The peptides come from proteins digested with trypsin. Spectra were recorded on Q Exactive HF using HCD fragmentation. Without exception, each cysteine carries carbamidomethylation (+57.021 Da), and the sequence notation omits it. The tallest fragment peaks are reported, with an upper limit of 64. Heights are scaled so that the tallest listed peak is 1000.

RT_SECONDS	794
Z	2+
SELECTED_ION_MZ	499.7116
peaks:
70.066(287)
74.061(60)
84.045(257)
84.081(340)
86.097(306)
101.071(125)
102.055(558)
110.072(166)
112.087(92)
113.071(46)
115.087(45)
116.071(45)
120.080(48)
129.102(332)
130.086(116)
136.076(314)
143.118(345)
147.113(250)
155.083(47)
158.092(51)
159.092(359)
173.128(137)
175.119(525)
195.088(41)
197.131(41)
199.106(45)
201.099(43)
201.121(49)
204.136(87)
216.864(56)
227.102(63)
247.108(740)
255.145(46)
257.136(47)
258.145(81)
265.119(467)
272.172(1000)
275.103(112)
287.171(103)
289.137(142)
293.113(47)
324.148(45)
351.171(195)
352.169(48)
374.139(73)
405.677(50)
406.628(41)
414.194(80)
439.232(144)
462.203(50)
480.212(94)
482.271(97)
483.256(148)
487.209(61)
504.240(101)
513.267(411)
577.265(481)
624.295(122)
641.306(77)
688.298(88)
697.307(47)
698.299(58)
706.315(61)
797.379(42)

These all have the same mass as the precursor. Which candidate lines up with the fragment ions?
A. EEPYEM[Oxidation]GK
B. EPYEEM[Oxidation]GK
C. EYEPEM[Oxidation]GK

EYEPEM[Oxidation]GK, candidate C. b and y ions that find a matching peak: 4 for A, 5 for B and 8 for C.

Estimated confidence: 99%
Fragment ions:
ion	m/z
y1	147.113
y2	204.136
y3	351.171
y4	480.212
y5	577.265
y5++	289.137
y6	706.315
b2	293.113
y1-H2O	129.102
y1-NH3	130.086
y3-CH4SO	287.171
y4-H2O	462.203
y5-CH4SO	513.267
y5-CH4SO++	257.136
y6-H2O	688.298
b2-H2O	275.103
a1	102.055
a2	265.119
internal PEM[Oxidation]	374.139
imm(P)	70.066
imm(E-H2O)	84.045
imm(K-NH3)	84.081
imm(Y)	136.076